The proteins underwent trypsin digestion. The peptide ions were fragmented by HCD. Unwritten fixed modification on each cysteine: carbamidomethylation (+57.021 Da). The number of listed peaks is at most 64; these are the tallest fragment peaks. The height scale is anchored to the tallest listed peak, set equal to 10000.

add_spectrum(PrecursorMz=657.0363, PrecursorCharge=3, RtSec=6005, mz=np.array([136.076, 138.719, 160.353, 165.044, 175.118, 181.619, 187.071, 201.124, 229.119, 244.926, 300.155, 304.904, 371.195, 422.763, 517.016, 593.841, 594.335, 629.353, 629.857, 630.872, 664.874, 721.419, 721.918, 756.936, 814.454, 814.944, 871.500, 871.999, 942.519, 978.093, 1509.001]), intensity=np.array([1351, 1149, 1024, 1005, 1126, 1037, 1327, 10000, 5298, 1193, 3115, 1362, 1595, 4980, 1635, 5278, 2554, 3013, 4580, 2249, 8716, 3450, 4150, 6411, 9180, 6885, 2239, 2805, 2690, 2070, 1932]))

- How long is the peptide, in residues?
  A total of 19 residues.

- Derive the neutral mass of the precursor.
  1968.087 Da, i.e. (m/z − 1.00728) × 3.

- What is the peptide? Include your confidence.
  DLIDALAAGGLDFVLGRPR - 99%

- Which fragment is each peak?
  175.118: y1, 187.071: internal DA, 201.124: a2, 229.119: b2, 300.155: internal IDA, 371.195: internal DALA, 422.763: y7^2+, 593.841: y11^2+, 629.353: y12^2+, 629.857: y12^2+ isotope, 664.874: y13^2+, 721.419: y14^2+, 721.918: y14^2+ isotope, 756.936: y15^2+, 814.454: y16^2+, 942.519: y8-NH3

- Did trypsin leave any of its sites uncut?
  The peptide contains none.